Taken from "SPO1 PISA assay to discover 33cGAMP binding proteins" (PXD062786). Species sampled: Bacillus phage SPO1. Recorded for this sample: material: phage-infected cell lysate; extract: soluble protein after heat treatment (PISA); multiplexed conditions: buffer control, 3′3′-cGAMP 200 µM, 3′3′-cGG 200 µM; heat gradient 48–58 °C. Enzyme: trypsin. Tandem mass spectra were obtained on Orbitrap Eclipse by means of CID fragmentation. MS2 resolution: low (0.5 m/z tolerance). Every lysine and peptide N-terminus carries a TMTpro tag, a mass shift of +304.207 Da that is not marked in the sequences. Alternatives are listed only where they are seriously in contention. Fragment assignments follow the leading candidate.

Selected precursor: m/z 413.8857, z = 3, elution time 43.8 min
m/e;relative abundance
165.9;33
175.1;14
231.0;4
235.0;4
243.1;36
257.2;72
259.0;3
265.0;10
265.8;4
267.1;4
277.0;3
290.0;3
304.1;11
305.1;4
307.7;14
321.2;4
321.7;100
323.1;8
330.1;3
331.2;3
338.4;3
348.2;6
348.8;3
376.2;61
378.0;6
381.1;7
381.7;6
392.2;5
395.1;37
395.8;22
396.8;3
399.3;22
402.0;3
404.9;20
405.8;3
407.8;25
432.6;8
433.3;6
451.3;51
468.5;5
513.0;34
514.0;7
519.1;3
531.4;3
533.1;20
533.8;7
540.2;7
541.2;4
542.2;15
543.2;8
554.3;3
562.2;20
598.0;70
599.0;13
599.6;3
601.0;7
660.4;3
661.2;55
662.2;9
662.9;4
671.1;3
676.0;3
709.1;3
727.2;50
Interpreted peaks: y1 = 175.1 | b2(2+) = 257.2 | y2 = 304.1 | b3(2+) = 321.7 | a1 = 348.2 | b1 = 376.2 | b4(2+) = 395.1 | precursor-H2O(3+) = 407.8 | y6(2+) = 432.6 | y3 = 451.3 | b2 = 513.0 | b2 iso1 = 514.0 | b6(2+) = 533.1 | y4 = 598.0 | y4 iso1 = 599.0 | y5 = 727.2
Likeliest peptide: AHEFFER (very strong)
Error: -1.3 ppm; Cleavages seen: 6 of 6; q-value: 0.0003; Measured neutral mass: 1238.635 Da; Order not shown by the fragments: none